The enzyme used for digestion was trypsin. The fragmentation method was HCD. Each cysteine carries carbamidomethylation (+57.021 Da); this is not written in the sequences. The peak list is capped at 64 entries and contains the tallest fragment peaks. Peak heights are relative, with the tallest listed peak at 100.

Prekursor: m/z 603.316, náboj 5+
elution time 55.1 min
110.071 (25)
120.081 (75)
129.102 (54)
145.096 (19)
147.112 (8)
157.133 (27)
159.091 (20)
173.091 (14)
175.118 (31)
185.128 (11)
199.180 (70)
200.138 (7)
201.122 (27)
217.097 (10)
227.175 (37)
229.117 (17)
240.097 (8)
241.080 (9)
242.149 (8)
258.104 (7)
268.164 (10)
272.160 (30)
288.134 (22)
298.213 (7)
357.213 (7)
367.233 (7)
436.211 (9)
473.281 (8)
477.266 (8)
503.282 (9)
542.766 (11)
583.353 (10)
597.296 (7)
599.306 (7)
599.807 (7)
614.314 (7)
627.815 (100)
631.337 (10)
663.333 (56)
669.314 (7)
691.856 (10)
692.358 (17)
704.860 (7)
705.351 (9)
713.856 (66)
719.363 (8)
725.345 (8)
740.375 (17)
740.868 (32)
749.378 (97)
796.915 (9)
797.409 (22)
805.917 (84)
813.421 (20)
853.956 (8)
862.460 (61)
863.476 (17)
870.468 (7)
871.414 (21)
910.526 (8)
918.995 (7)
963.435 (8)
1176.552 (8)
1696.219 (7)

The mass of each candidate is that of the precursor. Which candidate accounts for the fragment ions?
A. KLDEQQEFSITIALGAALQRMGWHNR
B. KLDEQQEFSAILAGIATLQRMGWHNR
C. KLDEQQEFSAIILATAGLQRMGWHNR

Option C, KLDEQQEFSAIILATAGLQRMGWHNR.

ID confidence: fairly confident
Peak assignments:
ion	m/z
Imm-H	110.07
Imm-F	120.08
AT-CO internal	145.10
AI-CO internal	157.13
Imm-W	159.09
AT internal	173.09
y1+	175.12
AI internal	185.13
II-CO internal	199.18
LD-CO internal	201.12
II internal	227.18
LD internal	229.12
LQ internal	242.15
SAI internal	272.16
AII internal	298.21
b3+	357.21
b7++	436.21
y8++	542.77
y9++	599.31
y9++ M+1	599.81
b5+	614.31
y10++	627.82
y11++	663.33
y5+	669.31
y12-H2O++	704.86
y12-NH3++	705.35
y12++	713.86
b6-NH3+	725.35
y13-H2O++	740.38
y13-NH3++	740.87
y13++	749.38
y14-H2O++	796.92
y14-NH3++	797.41
y14++	805.92
y15-NH3++	853.96
y15++	862.46
b7+	871.41
y16++	919.00
b10+	1176.55